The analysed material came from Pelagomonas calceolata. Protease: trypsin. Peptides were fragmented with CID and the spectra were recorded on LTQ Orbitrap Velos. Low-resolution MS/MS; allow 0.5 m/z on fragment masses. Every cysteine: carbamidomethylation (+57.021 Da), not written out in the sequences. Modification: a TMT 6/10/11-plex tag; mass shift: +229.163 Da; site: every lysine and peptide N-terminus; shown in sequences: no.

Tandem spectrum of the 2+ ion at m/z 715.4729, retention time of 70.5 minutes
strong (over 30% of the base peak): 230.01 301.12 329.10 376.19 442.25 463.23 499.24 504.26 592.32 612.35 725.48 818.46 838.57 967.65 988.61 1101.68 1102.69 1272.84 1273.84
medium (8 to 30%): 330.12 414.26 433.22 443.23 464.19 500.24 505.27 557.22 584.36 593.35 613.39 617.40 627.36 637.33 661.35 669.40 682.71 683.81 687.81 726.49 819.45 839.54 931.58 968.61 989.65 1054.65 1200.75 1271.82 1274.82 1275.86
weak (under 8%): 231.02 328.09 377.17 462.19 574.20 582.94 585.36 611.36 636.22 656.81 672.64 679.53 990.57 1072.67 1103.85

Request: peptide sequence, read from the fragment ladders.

A precursor at m/z 715.4729 with charge 2+ means a neutral mass of 1428.931 Da.

y ions in order from the C-terminus, measured from water plus a proton (19.018):
y1 376.19: +357.17 = K(+229.16)
y2 463.23: +87.04 = S
y3 592.32: +129.09 = E
y5 818.46: +226.14 = perhaps E + P, or L/I + L/I (order unknown)
y6 931.58: +113.12 = L/I
y7 988.61: +57.03 = G
y8 1101.68: +113.07 = L/I
Last y ion to whole peptide (MH+): 328.26 = V with the terminal +229.16

In the b series, reading runs from the N-terminus and begins at a proton (1.007):
b1 329.10: +328.09 = V with the terminal +229.16
b2 442.25: +113.15 = L/I
b3 499.24: +56.99 = G
b4 612.35: +113.11 = L/I
b5 725.48: +113.13 = L/I
b6 838.57: +113.09 = L/I
b7 967.65: +129.08 = E
b8 1054.65: +87.00 = S
Whole peptide (MH+, less water) minus the last b ion: 357.28 = K(+229.16)

The assignment is VIGLILESK, and calculation gives its mass as 1428.932 Da. Caveat: nothing in these steps tells L from I.

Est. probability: 99%
Marked peaks: 376.19 (y_1); 463.23 (y_2); 592.32 (y_3); 818.46 (y_5); 931.58 (y_6); 988.61 (y_7); 1101.68 (y_8); 329.10 (b_1); 442.25 (b_2); 499.24 (b_3); 612.35 (b_4); 725.48 (b_5); 838.57 (b_6); 967.65 (b_7); 1054.65 (b_8); 574.20 (y_3-H2O); 301.12 (a_1); 414.26 (a_2); 584.36 (a_4); 377.17 (y_1 iso1); 443.23 (b_2 iso1); 464.19 (y_2 iso1); 500.24 (b_3 iso1); 593.35 (y_3 iso1); 613.39 (b_4 iso1); 726.49 (b_5 iso1); 819.45 (y_5 iso1); 839.54 (b_6 iso1); 968.61 (b_7 iso1); 989.65 (y_7 iso1); 1102.69 (y_8 iso1)